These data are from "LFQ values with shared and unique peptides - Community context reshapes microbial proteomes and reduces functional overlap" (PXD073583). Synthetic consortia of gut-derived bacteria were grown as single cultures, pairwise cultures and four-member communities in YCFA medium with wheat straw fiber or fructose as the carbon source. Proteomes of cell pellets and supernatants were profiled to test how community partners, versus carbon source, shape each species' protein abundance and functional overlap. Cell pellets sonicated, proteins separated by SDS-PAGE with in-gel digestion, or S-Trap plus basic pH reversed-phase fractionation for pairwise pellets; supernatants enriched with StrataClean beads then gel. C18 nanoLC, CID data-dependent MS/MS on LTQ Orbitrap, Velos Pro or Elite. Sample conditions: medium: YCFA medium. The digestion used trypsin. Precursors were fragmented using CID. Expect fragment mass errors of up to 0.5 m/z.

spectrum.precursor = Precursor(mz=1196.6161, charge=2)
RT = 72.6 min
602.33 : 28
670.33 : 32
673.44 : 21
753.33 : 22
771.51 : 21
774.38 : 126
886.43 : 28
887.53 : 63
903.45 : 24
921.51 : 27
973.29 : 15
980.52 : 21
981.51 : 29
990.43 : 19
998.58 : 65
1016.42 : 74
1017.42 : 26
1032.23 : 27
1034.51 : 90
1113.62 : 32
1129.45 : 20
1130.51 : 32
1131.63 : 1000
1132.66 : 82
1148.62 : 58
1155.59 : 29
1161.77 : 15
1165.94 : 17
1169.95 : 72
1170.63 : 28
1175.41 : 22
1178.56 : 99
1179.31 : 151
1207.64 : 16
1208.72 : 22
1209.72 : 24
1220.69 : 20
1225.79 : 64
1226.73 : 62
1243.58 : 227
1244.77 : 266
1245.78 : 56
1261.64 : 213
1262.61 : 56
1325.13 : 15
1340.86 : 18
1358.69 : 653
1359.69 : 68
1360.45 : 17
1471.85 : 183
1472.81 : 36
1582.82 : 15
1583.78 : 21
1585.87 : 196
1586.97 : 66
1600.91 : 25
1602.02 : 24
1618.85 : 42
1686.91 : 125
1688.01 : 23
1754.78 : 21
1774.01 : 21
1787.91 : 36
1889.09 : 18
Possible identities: {"ELSSSTTTNINLPFITATAEGPK": 0.99}
Formula: C104H170N26O38; Share of listed intensity explained: 78%; Backbone bonds with an ion: 11 of 22; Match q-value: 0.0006; Measured neutral mass: 2391.218 Da
Labelled peaks: y6 602.33, y7 673.44, y8 774.38, y9 887.53, b9-H2O 903.45, b9 921.51, b10-H2O 1016.42, y20 2+ 1032.23, b10 or y10 1034.51, y11-H2O 1113.62, b11-H2O 1130.51, y11 1131.63, y11 isotope 1132.66, b11 1148.62, b12-H2O 1243.58, y12 1244.77, y12 isotope 1245.78, b12 1261.64, b12 isotope 1262.61, y13 or b13 1358.69, y14 1471.85, y14 isotope 1472.81, y15 1585.87, y15 isotope 1586.97, b15-H2O 1600.91, b15-H2O isotope 1602.02, b15 1618.85, y16 1686.91, y16 isotope 1688.01, b17-NH3 1774.01, y17 1787.91